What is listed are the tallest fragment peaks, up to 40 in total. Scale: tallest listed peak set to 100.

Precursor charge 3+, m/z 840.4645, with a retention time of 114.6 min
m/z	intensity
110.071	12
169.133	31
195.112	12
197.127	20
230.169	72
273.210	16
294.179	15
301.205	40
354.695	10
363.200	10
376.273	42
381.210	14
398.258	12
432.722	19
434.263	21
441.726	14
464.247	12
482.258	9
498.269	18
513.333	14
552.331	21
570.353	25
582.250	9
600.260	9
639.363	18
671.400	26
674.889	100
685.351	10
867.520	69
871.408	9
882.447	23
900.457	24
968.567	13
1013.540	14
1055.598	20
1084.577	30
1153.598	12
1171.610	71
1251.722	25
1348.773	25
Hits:
* [TMT6plex]-APPGSSSSIASPPVSTPVTGHK[TMT6plex] - 99%
PTMs: a TMT 6/10/11-plex tag on the N-terminus and a TMT 6/10/11-plex tag on K22; Chemical formula: C105[13C]8H185N27[15N]2O35; Mass error: -3.2 ppm; Bond coverage: 16 of 21; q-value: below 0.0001; Protein match: Lipoma-preferred partner homolog (Lpp, Q5XI07); Position in protein: 142-163; Measured neutral mass: 2518.372 Da
Assigned peaks:
ion	m/z
y1	376.27
y2	513.33
y3	570.35
y4	671.40
y6	867.52
y6 2+	434.26
y7	968.57
y8	1055.60
y10	1251.72
y11	1348.77
y11 2+	674.89
b1	301.21
b2	398.26
b4	552.33
b5	639.36
b8	900.46
b9	1013.54
b10	1084.58
b11	1171.61
b8-H2O	882.45
b11-H2O	1153.60
a1	273.21
PV-CO internal	169.13
PP internal	195.11
PV internal	197.13
PPV internal	294.18
SPPV internal	381.21
PPVST internal	482.26
imm(H)	110.07
whole tag	230.17

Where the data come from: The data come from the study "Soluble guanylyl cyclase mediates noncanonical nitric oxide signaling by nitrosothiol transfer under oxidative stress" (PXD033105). Species in the dataset: Mus musculus and Rattus norvegicus. Digestion: trypsin. Analysis was carried out on Q Exactive HF.